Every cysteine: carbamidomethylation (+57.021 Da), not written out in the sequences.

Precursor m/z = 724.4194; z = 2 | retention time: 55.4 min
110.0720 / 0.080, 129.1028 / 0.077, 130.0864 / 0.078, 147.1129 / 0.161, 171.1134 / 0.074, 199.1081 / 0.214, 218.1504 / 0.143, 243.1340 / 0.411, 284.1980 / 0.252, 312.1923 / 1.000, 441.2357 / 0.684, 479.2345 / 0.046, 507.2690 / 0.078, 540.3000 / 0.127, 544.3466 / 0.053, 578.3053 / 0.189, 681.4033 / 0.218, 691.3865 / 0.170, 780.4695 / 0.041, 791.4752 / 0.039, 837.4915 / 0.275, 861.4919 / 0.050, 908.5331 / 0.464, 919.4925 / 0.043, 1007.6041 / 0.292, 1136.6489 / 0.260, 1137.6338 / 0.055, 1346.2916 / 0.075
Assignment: (fo)-AVLEVAGVHNVLAK (highly likely)
Modified residues: formylation on the N-terminus
Theoretical neutral mass: 1446.8195 Da
Intensity explained: 87%
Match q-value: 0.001
Residues the ladder does not order: A1-V2, N10-L12
Peak identities:
| m/z | ion |
|---|---|
| 110.0720 | immonium H |
| 129.1028 | y1-H2O |
| 130.0864 | y1-NH3 |
| 147.1129 | y1 |
| 171.1134 | a2 |
| 199.1081 | b2 |
| 218.1504 | y2 |
| 243.1340 | int(LE) |
| 284.1980 | a3 |
| 312.1923 | b3 |
| 441.2357 | b4 |
| 540.3000 | b5 |
| 544.3466 | y5 |
| 681.4033 | y6 |
| 780.4695 | y7 |
| 837.4915 | y8 |
| 908.5331 | y9 |
| 1007.6041 | y10 |
| 1136.6489 | y11 |

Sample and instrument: The digesting enzyme was trypsin. Fragmentation method: HCD.